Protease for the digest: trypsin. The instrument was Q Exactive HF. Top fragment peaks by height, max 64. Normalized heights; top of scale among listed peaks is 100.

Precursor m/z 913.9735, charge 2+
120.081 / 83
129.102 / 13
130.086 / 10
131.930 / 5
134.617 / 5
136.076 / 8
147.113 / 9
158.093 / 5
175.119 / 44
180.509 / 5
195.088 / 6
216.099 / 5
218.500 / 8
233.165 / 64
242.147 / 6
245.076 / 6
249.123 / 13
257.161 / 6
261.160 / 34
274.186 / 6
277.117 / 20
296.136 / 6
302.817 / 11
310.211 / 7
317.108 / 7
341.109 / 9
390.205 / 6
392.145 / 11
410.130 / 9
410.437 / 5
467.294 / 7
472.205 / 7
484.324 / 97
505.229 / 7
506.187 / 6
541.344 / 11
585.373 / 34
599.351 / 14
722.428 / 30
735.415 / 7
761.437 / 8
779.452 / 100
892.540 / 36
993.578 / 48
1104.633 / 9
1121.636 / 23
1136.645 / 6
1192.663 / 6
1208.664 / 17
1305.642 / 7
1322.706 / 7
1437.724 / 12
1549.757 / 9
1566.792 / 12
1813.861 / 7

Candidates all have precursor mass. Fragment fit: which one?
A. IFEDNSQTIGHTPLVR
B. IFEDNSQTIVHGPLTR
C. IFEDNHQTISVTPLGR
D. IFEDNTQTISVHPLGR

Chosen: A (IFEDNSQTIGHTPLVR).

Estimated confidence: 99%
Fragment assignments: 779.452 = y(7), 484.324 = y(4), 120.081 = imm. F, 233.165 = a(2), 993.578 = y(9), 175.119 = y(1), 892.540 = y(8), 261.160 = b(2), 585.373 = y(5), 722.428 = y(6), 1121.636 = y(10), 277.117 = internal FE, 1208.664 = y(11), 249.123 = internal FE-CO, 1566.792 = y(14), 1437.724 = y(13), 392.145 = internal FED, 1549.757 = y(14)-NH3, 1104.633 = y(10)-NH3, 761.437 = y(7)-H2O, 467.294 = y(4)-NH3, 1322.706 = y(12), 317.108 = internal DNS, 310.211 = internal PLV, 505.229 = b(4), 506.187 = internal FEDN, 245.076 = internal ED, 257.161 = y(2)-NH3, 296.136 = internal GHT, 274.186 = y(2), 390.205 = b(3), 195.088 = internal GH, 216.099 = internal SQ, 158.093 = y(1)-NH3